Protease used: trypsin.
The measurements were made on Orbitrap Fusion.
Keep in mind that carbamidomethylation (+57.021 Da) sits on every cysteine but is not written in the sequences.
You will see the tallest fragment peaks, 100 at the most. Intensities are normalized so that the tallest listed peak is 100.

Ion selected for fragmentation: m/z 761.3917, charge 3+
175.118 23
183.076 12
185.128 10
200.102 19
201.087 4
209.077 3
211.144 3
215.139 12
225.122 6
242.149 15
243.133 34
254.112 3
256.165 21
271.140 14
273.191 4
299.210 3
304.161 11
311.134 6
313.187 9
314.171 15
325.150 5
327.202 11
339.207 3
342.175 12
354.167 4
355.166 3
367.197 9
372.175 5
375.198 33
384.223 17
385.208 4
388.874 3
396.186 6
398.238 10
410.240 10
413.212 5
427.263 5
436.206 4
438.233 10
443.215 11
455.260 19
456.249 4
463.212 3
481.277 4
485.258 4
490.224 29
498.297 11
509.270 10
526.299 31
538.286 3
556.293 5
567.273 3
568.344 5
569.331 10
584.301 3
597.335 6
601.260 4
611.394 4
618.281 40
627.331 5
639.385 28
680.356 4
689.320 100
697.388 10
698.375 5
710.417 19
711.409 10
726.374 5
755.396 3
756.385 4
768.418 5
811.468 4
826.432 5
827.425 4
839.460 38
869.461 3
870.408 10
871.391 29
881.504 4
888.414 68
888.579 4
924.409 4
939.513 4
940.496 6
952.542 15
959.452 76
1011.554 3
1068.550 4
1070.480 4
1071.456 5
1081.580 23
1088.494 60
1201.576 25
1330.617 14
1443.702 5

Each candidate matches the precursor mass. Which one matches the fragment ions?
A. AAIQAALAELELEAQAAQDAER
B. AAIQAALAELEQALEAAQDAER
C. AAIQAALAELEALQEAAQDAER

Candidate A, AAIQAALAELELEAQAAQDAER. The b and y ions that match come to 21 for A, 18 for B and 18 for C.

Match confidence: 0.99
Interpreted peaks: 175.118 (y1), 183.076 (int AE-H2O), 185.128 (int AI), 200.102 (int QA), 201.087 (int AE), 215.139 (int EL-CO), 225.122 (int EL-H2O), 242.149 (int IQ), 243.133 (int EL), 256.165 (b3), 271.140 (int QAA), 304.161 (y2), 313.187 (int AIQ), 314.171 (int LAE), 327.202 (int AALA), 342.175 (int AQAA), 354.167 (int ELE-H2O), 367.197 (b4-NH3), 372.175 (int ELE), 375.198 (y3), 384.223 (b4), 385.208 (int ALAE), 427.263 (a5), 438.233 (b5-NH3), 443.215 (int AELE), 455.260 (b5), 485.258 (int ELEL), 490.224 (y4), 509.270 (b6-NH3), 526.299 (b6), 601.260 (y5-NH3), 618.281 (y5), 639.385 (b7), 689.320 (y6), 710.417 (b8), 811.468 (a9), 839.460 (b9), 870.408 (y8-H2O), 871.391 (y8-NH3), 888.414 (y8), 952.542 (b10), 959.452 (y9), 1070.480 (y10-H2O), 1081.580 (b11), 1088.494 (y10), 1201.576 (y11), 1330.617 (y12), 1443.702 (y13)